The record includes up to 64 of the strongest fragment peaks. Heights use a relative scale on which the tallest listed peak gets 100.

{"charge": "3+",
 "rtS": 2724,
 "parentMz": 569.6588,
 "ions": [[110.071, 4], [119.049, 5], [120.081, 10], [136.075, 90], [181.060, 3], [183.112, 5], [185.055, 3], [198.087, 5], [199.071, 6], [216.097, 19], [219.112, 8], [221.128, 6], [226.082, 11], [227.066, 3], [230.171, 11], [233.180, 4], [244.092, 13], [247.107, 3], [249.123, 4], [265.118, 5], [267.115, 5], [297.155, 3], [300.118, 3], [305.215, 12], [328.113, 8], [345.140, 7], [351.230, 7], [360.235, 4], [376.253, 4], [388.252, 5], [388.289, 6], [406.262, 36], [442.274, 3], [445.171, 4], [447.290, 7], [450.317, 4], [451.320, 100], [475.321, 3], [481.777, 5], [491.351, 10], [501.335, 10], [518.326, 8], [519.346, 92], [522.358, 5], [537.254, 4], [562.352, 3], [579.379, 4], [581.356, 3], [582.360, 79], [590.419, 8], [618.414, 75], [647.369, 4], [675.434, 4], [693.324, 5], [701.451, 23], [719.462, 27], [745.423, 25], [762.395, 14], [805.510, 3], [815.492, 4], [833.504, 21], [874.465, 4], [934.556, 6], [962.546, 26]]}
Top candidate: [TMTpro]-TIVTNEYMK[TMTpro]
Estimated probability: 0.99
Modifications: a TMTpro tag on the N-terminus and a TMTpro tag on K9 | Molecular formula: C64[13C]14H129N13[15N]4O22S | Explained intensity: 78% | Cleavages seen: 8 of 8 | Taxon: Homo sapiens | Precursor neutral mass: 1705.955 Da | Residues whose order the peaks leave open: none
Explained peaks:
ion	m/z
y1	451.320
b2	519.346
Y immonium	136.075
y2	582.360
b3	618.414
b1	406.262
b4	719.462
b6	962.546
y3	745.423
b4-H2O	701.451
b5	833.504
int TN	216.097
int NE	244.092
tag ion	305.215
int NE-H2O	226.082
b2-H2O	501.335
a2	491.351
a3	590.419
int TNE	345.140
a6	934.556
int TN-H2O	198.087
b5-H2O	815.492
y4	874.465
a5	805.510

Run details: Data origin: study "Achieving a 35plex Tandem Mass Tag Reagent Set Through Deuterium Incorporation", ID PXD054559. Taxonomy: Homo sapiens. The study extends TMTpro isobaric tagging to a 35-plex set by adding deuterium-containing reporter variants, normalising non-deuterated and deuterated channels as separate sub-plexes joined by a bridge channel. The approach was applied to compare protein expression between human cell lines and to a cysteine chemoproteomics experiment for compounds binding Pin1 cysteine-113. The sample: material: cells. The digesting enzyme was trypsin. Fragment ions were generated by HCD.